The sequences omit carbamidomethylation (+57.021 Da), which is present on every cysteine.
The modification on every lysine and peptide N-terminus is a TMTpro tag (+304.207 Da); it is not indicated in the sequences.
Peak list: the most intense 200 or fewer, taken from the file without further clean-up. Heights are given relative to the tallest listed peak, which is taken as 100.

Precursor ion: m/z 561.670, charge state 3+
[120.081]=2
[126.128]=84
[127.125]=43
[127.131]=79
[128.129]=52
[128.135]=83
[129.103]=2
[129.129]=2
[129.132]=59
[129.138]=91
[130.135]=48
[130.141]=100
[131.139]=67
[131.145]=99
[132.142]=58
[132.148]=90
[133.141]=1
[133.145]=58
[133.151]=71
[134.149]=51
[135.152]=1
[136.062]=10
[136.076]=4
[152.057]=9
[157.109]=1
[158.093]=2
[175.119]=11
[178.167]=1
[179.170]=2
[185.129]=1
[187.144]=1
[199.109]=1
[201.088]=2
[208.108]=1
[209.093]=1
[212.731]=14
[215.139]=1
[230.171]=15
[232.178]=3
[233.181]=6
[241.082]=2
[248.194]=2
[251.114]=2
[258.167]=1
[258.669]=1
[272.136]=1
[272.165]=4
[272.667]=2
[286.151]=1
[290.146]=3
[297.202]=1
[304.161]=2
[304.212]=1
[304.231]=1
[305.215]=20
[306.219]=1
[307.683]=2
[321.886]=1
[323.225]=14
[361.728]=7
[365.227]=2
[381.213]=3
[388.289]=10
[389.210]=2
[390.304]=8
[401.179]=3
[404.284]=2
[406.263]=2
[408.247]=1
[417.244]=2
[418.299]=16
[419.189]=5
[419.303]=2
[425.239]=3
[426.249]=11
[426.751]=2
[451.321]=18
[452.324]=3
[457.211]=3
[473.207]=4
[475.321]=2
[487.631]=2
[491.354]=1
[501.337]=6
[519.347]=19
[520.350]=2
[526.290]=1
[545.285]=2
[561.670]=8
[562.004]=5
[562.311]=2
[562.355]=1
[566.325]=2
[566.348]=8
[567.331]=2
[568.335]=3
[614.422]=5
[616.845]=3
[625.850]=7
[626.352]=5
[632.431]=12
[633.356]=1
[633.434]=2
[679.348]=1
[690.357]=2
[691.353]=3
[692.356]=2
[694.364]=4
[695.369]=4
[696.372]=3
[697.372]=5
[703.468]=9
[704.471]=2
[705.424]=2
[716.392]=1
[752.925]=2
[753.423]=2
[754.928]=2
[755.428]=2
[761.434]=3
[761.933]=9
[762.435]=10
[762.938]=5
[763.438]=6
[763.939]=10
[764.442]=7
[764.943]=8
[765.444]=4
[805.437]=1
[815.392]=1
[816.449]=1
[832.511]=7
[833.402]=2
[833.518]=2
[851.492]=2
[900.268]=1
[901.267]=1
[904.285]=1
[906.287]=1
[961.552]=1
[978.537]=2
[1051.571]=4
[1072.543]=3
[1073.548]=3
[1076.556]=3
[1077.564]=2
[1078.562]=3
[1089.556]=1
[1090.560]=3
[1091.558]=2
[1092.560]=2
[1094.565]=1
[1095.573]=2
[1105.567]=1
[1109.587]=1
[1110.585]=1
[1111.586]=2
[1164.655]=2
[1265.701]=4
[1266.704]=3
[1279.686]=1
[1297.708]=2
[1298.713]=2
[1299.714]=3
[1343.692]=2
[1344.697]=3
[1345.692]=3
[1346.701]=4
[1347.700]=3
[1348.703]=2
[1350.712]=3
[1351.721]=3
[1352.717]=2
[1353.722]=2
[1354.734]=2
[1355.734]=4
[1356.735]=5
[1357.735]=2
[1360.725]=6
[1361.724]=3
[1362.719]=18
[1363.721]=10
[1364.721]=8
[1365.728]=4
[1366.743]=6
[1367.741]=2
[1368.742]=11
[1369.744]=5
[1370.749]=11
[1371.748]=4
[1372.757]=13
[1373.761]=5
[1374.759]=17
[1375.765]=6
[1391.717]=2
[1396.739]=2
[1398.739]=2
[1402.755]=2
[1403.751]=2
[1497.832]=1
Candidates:
* LTIAEERDK | secure
Mods: only the fixed ones
Formula: C61[13C]14H129N15[15N]4O23
Explained intensity: 72%
Order taken from the database: none
Marked peaks: tag reporter 130.141; tag reporter 131.145; tag reporter 129.138; tag reporter 132.148; tag reporter 126.128; tag reporter 128.135; tag reporter 127.131; tag reporter 133.151; tag reporter 131.139; tag reporter 129.132; tag reporter 133.145; tag reporter 132.142; tag reporter 128.129; tag reporter 134.149; tag reporter 130.135; tag reporter 127.125; cleaved tag 305.215; b2+ 519.347; y1+ 451.321; b1+ 418.299; b3+ 632.431; y4++ 426.249; b4+ 703.468; a1+ 390.304; precursor+++ 561.670; y2+ 566.348; y3++ 361.728; b5+ 832.511; b2-H2O+ 501.337; b3-H2O+ 614.422; precursor+++ M+1 562.004; y8+ 1265.701; y6+ 1051.571; b8++ 616.845; y8+ M+1 1266.704; int(ERD) 401.179; y1+ M+1 452.324; b4+ M+1 704.471; b3+ M+1 633.434; y3-NH3+ 705.424; y7+ 1164.655; b2+ M+1 520.350; y4+ 851.492; b5+ M+1 833.518; y4++ M+1 426.751; y4-H2O++ 417.244; tag reporter 129.129; b1+ M+1 419.303; cleaved tag M+1 306.219; a2+ 491.354; y8++ 633.356; b6+ 961.552; y6++ 526.290; tag reporter 135.152; tag reporter 133.141

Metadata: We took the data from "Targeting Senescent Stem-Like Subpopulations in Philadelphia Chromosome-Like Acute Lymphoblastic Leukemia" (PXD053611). The biological material was derived from Mus musculus. Conditions of this sample: run type: fraction series; material: leukemia cells from xenograft; health: CRLF2-rearranged Ph-like B-cell acute lymphoblastic leukemia; treatment: ruxolitinib in vivo; extract: TiO2 phosphopeptide enrichment; mixed channels: ruxolitinib 0, 3, 7, 28, 56 days in two xenograft models; fraction: 3. The peptides result from digestion with trypsin. The measurements used Q Exactive HF as the mass spectrometer and HCD for fragmentation.